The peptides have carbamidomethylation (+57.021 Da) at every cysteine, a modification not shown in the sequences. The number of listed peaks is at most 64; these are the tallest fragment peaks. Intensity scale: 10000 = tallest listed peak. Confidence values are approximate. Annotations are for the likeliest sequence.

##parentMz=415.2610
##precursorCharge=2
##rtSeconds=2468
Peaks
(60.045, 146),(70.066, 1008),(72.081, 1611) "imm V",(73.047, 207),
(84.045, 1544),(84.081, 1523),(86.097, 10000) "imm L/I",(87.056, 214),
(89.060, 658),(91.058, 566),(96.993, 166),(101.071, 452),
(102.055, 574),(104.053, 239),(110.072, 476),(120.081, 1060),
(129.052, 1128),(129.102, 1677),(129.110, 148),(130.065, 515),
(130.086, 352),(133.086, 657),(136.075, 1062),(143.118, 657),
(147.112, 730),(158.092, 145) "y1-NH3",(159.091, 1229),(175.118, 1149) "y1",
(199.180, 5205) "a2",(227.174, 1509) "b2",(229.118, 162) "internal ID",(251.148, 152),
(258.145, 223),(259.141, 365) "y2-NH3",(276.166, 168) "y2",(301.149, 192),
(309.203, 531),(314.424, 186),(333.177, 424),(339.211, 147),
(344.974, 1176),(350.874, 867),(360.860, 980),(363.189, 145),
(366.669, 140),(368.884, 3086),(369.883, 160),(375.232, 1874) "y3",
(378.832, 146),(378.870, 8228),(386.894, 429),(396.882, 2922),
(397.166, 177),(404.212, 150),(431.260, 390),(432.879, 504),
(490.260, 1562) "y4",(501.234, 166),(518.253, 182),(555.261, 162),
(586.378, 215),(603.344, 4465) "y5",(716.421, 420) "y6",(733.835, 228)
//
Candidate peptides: {"LIIDVTR": "99%"}
Modifications: none | Molecular formula: C37H68N10O11 | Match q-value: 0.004 | Source protein: Ras GTPase-activating-like protein IQGAP2 (Iqgap2, Q3UQ44) | Residues: 1306-1312 | Species: Mus musculus | Observed mass: 828.507 Da

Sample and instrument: Sample: Mus musculus. For digestion, trypsin was used. Note that the data were acquired on Q Exactive with HCD fragmentation.